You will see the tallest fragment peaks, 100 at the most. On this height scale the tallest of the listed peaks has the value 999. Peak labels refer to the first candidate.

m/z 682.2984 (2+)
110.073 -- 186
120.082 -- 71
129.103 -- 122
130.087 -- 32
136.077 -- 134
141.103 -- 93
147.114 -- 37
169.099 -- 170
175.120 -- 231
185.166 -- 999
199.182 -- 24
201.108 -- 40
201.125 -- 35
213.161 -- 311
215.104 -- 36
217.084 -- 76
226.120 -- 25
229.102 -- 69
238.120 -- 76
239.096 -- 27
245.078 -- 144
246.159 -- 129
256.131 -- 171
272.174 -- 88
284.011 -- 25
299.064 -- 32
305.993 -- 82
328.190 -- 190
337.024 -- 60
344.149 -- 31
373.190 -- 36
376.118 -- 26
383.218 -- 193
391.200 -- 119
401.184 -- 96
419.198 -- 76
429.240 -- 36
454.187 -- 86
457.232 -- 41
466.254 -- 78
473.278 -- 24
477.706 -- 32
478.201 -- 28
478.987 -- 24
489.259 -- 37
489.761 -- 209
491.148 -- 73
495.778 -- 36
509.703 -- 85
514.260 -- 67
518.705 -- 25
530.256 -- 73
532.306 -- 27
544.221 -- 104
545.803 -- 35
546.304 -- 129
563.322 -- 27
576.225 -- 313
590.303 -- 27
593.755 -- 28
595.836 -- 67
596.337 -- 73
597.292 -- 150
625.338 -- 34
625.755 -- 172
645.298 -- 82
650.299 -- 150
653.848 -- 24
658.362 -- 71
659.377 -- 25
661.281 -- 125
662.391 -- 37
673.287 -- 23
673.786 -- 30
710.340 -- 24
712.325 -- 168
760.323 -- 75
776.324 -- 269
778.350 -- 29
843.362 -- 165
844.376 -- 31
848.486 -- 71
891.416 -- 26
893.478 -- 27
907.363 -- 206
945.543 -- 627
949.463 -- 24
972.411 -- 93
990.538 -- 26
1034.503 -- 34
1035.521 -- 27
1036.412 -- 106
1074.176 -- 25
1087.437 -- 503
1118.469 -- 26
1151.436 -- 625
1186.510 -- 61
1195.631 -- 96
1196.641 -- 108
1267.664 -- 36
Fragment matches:
185.17 a_2
1151.44 y_9
1087.44 y_9-CH4SO
576.23 y_9 2+
213.16 b_2
175.12 y_1
907.36 y_7
383.22 y_3
328.19 b_3
110.07 imm H
625.76 y_10 2+
843.36 y_7-CH4SO
650.30 precursor-CH4SO 2+
246.16 y_2
1036.41 y_8
544.22 y_9-CH4SO 2+
972.41 y_8-CH4SO
454.19 y_7 2+
509.70 y_8-H2O 2+
645.30 y_5
760.32 y_6
514.26 y_4
1186.51 y_10-CH4SO
457.23 b_4
429.24 a_4
344.15 internal VDE
673.79 precursor-NH3 2+
593.76 y_10-CH4SO 2+
518.71 y_8 2+
673.29 precursor-H2O 2+
Sequences that fit:
1. LVDEM(ox)DMMHAR | 90%
Modified residues: oxidation on M5
Theoretical neutral mass: 1362.5730 Da
Share of listed intensity explained: 51%
Source protein: IQ domain-containing protein N (IQCN, Q9H0B3)
Protein's organism: Homo sapiens

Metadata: In terms of species, the sample is from Homo sapiens. Precursors were fragmented using HCD.